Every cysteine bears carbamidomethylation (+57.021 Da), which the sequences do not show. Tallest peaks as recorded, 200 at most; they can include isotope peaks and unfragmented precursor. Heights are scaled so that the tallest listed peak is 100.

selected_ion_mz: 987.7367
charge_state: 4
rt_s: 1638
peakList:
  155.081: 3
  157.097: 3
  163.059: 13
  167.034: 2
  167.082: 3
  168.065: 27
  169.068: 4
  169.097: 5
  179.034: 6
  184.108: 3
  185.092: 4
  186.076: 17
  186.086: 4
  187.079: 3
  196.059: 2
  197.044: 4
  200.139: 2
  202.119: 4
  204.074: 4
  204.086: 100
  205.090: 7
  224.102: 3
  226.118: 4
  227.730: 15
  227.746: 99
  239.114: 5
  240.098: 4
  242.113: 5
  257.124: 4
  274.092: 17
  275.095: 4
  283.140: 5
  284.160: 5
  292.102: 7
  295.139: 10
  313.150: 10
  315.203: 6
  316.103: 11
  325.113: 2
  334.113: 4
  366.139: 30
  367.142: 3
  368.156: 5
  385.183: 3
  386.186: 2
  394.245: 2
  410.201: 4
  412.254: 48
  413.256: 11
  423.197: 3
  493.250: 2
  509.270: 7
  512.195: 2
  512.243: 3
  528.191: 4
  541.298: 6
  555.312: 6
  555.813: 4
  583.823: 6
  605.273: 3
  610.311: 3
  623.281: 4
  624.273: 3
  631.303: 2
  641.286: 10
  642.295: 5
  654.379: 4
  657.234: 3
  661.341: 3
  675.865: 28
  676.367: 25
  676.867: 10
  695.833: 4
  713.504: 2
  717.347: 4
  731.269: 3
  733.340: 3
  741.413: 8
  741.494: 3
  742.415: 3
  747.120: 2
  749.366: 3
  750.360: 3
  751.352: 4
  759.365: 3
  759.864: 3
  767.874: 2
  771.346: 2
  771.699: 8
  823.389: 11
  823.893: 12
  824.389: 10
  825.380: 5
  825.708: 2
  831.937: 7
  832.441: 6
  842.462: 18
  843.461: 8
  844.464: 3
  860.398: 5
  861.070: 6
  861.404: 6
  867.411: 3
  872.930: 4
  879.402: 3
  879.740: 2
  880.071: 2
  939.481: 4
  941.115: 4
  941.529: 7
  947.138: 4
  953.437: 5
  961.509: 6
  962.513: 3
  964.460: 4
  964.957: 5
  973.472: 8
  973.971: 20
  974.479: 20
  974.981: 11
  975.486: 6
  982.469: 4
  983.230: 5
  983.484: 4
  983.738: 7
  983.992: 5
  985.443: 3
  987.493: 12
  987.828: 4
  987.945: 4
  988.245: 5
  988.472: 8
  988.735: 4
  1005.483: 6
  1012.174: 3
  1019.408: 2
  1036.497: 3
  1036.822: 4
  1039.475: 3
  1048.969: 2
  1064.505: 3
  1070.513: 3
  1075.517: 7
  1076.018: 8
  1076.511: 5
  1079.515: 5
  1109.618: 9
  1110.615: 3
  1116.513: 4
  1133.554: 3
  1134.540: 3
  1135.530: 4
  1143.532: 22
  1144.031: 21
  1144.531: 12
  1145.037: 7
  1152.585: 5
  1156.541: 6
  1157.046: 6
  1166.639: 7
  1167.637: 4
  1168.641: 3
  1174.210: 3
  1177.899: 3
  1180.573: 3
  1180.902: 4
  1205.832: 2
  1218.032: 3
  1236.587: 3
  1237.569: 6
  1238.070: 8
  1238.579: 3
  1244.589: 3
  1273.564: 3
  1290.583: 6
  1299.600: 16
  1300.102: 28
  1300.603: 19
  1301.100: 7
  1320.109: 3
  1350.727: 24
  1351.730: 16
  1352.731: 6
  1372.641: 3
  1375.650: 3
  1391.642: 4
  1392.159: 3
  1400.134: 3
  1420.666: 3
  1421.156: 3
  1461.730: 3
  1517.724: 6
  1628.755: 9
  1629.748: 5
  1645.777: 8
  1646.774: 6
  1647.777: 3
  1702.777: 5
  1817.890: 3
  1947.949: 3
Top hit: QVQHQQQQQQQQQPGQGTAEPSQPSGPAVTSLEPPAK [0.80]; QQVHQQQQQQQQQPGQGTAEPSQPSGPAVTSLEPPAK [0.05]
The peaks leave doubt about the order of one residue pair.
Precursor neutral mass: 3946.918 Da
Ions assigned (top candidate): 200.139 = a2, 224.102 = int PSG-18, 226.118 = int GPA, 242.113 = int PSG, 283.140 = int QPG, 295.139 = int PSQ-18, 313.150 = int PSQ, 315.203 = y3, 385.183 = int QQQ, 394.245 = y4-18, 410.201 = int PSQP, 412.254 = y4, 413.256 = y4 isotope, 493.250 = b4, 509.270 = int PSGPAV, 512.243 = int PGQGTA, 541.298 = y5, 555.312 = y11^2+, 555.813 = y11^2+ isotope, 583.823 = y12^2+, 631.303 = b10^2+, 654.379 = y6, 675.865 = y14^2+, 676.367 = y14^2+ isotope, 676.867 = y14^2+ 2nd isotope, 741.413 = y7, 742.415 = y7 isotope, 749.366 = b6, 750.360 = b12-18^2+, 759.365 = b12^2+, 759.864 = b12^2+ isotope, 823.389 = b13^2+, 823.893 = b13^2+ isotope, 824.389 = b13^2+ 2nd isotope, 831.937 = y17^2+, 832.441 = y17^2+ isotope, 842.462 = y8, 843.461 = y8 isotope, 844.464 = y8 2nd isotope, 860.398 = b7-17, 941.529 = y9, 964.460 = b16^2+, 964.957 = b16^2+ isotope, 983.230 = precursor-18^4+, 983.484 = precursor-17^4+, 983.738 = precursor-17^4+ isotope, 983.992 = precursor-17^4+ 2nd isotope, 1005.483 = b8, 1109.618 = y11, 1110.615 = y11 isotope, 1116.513 = b9-17, 1143.532 = b20^2+, 1144.031 = b20^2+ isotope, 1144.531 = b20^2+ 2nd isotope, 1145.037 = b20^2+ 3rd isotope, 1166.639 = y12, 1167.637 = y12 isotope, 1168.641 = y12 2nd isotope, 1299.600 = b23^2+, 1300.102 = b23^2+ isotope, 1300.603 = b23^2+ 2nd isotope, 1301.100 = b23^2+ 3rd isotope, 1350.727 = y14, 1351.730 = y14 isotope, 1352.731 = y14 2nd isotope, 1372.641 = b11-17, 1391.642 = b25^2+, 1517.724 = b12, 1628.755 = b13-17, 1629.748 = b13-17 isotope, 1645.777 = b13, 1646.774 = b13 isotope, 1647.777 = b13 2nd isotope

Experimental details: The protease here was trypsin. The spectra were recorded with HCD fragmentation.